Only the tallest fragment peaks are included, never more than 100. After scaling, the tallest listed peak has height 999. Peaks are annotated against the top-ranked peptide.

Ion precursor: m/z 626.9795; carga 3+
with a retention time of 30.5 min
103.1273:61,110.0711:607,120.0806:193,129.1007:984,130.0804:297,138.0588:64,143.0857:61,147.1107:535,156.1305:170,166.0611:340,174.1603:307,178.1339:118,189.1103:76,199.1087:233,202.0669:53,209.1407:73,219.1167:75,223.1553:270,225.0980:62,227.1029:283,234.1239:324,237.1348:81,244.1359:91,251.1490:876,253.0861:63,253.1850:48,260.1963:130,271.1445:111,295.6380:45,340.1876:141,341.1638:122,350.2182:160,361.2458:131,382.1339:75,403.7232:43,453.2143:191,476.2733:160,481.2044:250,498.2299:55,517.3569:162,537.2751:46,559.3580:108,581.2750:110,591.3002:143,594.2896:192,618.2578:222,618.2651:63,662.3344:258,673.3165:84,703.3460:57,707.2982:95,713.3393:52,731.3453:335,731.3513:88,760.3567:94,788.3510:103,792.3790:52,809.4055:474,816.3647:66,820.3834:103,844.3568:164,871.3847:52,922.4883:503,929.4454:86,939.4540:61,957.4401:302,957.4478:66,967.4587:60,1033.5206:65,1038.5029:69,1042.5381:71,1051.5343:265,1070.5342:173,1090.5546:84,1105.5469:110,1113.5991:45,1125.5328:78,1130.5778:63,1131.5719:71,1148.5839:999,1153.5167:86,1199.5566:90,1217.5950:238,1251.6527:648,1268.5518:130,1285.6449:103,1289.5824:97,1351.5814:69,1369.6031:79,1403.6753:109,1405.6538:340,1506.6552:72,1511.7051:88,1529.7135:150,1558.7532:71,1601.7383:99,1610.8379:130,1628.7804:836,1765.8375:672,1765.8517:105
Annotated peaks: Imm-H at 110.0711, Imm-F at 120.0806, y1-H2O at 129.1007, y1 at 147.1107, int PE-CO at 199.1087, int HV-CO at 209.1407, a2 at 223.1553, int PE at 227.1029, int HV at 237.1348, b2 at 251.1490, y2 at 260.1963, int PEL at 340.1876, b3 at 350.2182, y3 at 361.2458, int EDH at 382.1339, y4 at 476.2733, int HVED at 481.2044, y5 at 591.3002, b5 at 594.2896, y6 at 662.3344, int PELFAD at 673.3165, b6-H2O at 713.3393, b6 at 731.3453, y7-NH3 at 792.3790, y7 at 809.4055, y8 at 922.4883, a8 at 929.4454, b8 at 957.4401, y9-H2O at 1033.5206, a9 at 1042.5381, y9 at 1051.5343, b9 at 1070.5342, y10-H2O at 1130.5778, y10-NH3 at 1131.5719, y10 at 1148.5839, b10 at 1217.5950, y11 at 1285.6449, b12 at 1403.6753, y13-H2O at 1511.7051, y13 at 1529.7135, b14-H2O at 1601.7383, y14 at 1628.7804, y15 at 1765.8375
Possible sequences:
1. LHVEDHPELFADDTIK (99%)
Modified residues: none | Chemical formula: C84H127N21O28 | Precursor error: +0.4 ppm | Intensity explained: 63% | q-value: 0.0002 | Measured neutral mass: 1877.917 Da | Residues whose order the peaks leave open: E4-D5

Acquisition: Cleaved with trypsin.